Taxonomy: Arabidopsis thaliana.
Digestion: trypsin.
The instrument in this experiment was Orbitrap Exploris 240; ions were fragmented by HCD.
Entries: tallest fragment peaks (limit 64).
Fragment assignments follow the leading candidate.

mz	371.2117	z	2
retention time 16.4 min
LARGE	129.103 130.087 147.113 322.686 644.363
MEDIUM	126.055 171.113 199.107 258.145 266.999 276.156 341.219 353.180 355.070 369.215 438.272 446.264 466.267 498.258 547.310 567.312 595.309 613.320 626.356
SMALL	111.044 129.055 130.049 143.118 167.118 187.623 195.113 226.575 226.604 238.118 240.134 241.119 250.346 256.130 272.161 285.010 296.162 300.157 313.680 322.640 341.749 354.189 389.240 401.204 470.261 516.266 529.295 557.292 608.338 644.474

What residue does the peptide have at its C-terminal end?
K, lysine.

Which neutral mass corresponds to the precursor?
740.409 Da, where the mass equals 2 times (m/z − 1.00728).

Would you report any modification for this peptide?
No.

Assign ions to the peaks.
- y1, 147.113
- y2, 276.156
- y3, 389.240
- y4, 446.264
- y5, 547.310
- y6, 644.363
- y6 2+, 322.686
- b2, 195.113
- b3, 296.162
- b4, 353.180
- b5, 466.267
- b6, 595.309
- y1-H2O, 129.103
- y1-NH3, 130.087
- y2-H2O, 258.145
- y5-H2O, 529.295
- y6-H2O, 626.356
- y6-H2O 2+, 313.680
- a2, 167.118
- a5, 438.272
- a6, 567.312
- GL-CO internal, 143.118
- GL internal, 171.113
- PT internal, 199.107
- PTG-H2O internal, 238.118
- PTG internal, 256.130
- TGL internal, 272.161
- GLE internal, 300.157
- PTGL internal, 369.215
- TGLE internal, 401.204
- PTGLE internal, 498.258

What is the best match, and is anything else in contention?
PPTGLEK (confident, 99%)

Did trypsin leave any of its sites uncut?
Missed cleavages: none.

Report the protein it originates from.
Photosystem II 22 kDa protein, chloroplastic (PSBS, Q9XF91), residues 159 to 165; the same sequence is also encoded elsewhere (other genes: 2).